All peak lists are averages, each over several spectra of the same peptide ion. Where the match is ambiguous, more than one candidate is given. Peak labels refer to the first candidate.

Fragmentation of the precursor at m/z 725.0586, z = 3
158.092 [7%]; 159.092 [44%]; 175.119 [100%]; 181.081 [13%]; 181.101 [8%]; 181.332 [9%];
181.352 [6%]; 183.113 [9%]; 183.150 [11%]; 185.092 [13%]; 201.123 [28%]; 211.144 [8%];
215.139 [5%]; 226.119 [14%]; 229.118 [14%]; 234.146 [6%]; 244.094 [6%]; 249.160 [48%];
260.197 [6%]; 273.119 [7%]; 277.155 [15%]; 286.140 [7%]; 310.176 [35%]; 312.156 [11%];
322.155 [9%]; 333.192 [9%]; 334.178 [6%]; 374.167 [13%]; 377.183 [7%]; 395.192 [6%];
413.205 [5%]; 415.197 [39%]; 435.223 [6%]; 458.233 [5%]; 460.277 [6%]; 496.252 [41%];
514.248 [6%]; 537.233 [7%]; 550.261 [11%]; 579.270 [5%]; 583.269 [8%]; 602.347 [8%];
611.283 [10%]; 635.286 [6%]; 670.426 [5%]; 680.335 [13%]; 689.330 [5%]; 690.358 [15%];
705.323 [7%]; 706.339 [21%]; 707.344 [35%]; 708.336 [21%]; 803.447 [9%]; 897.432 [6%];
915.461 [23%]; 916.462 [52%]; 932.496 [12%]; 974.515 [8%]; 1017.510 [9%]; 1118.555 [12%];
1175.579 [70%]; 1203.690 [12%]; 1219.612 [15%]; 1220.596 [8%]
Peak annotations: {"175.119": "y_1", "670.426": "y_6", "1203.690": "y_11", "602.347": "y_11^2+", "226.119": "b_2", "158.092": "y_1-NH3"}
Proposed peptide: PQTTELDGKPLADHLLAPTR (prob. 60%) / other (prob. 40%)

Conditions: Organism(s): Escherichia coli. Spectra were acquired by HCD fragmentation.